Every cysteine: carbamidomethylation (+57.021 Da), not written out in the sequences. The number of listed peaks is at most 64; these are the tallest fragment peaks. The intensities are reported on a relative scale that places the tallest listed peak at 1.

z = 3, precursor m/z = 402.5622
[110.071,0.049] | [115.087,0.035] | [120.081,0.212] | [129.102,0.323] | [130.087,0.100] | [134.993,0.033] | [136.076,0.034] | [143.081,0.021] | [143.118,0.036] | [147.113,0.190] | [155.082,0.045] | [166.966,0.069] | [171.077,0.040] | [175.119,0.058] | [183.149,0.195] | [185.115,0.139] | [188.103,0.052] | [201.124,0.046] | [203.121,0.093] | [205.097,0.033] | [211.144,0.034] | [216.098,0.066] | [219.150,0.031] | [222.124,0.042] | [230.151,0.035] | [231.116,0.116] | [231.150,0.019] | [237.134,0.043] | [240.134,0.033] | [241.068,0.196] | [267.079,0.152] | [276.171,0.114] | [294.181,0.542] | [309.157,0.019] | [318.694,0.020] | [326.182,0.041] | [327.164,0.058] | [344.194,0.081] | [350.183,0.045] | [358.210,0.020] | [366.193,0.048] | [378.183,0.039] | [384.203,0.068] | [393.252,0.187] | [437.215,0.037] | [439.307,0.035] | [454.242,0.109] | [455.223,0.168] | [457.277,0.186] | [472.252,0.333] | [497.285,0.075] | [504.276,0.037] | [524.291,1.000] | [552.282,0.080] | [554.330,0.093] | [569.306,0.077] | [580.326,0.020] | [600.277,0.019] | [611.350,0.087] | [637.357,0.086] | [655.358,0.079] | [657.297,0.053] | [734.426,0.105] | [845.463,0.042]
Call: NTKQPIMVFK
Conf.: 0.99
Theoretical neutral mass: 1204.6638 Da
Mass error: +0.8 ppm
Cleavages seen: 8 of 9
Assignments:
[110.071,0.049] "?" | [115.087,0.035] "?" | [120.081,0.212] "Imm-F" | [129.102,0.323] "y1-18" | [130.087,0.100] "y1-17" | [134.993,0.033] "?" | [136.076,0.034] "?" | [143.081,0.021] "?" | [143.118,0.036] "?" | [147.113,0.190] "y1" | [155.082,0.045] "?" | [166.966,0.069] "?" | [171.077,0.040] "?" | [175.119,0.058] "?" | [183.149,0.195] "int(PI-28)" | [185.115,0.139] "?" | [188.103,0.052] "a2" | [201.124,0.046] "?" | [203.121,0.093] "int(MV-28)" | [205.097,0.033] "?" | [211.144,0.034] "int(PI)" | [216.098,0.066] "b2" | [219.150,0.031] "?" | [222.124,0.042] "?" | [230.151,0.035] "int(TK)" | [231.116,0.116] "int(MV)" | [231.150,0.019] "?" | [237.134,0.043] "?" | [240.134,0.033] "?" | [241.068,0.196] "?" | [267.079,0.152] "?" | [276.171,0.114] "y2-18" | [294.181,0.542] "y2" | [309.157,0.019] "?" | [318.694,0.020] "?" | [326.182,0.041] "b3-18" | [327.164,0.058] "b3-17" | [344.194,0.081] "b3" | [350.183,0.045] "?" | [358.210,0.020] "int(TKQ)" | [366.193,0.048] "?" | [378.183,0.039] "int(MVF)" | [384.203,0.068] "?" | [393.252,0.187] "y3" | [437.215,0.037] "?" | [439.307,0.035] "?" | [454.242,0.109] "b4-18" | [455.223,0.168] "b4-17" | [457.277,0.186] "?" | [472.252,0.333] "b4" | [497.285,0.075] "?" | [504.276,0.037] "?" | [524.291,1.000] "y4" | [552.282,0.080] "b5-17" | [554.330,0.093] "?" | [569.306,0.077] "b5" | [580.326,0.020] "?" | [600.277,0.019] "?" | [611.350,0.087] "?" | [637.357,0.086] "?" | [655.358,0.079] "?" | [657.297,0.053] "?" | [734.426,0.105] "y6" | [845.463,0.042] "y7-17"

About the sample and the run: Sample species: Homo sapiens. Digestion of the proteins employed trypsin. Fragment ions were generated by HCD.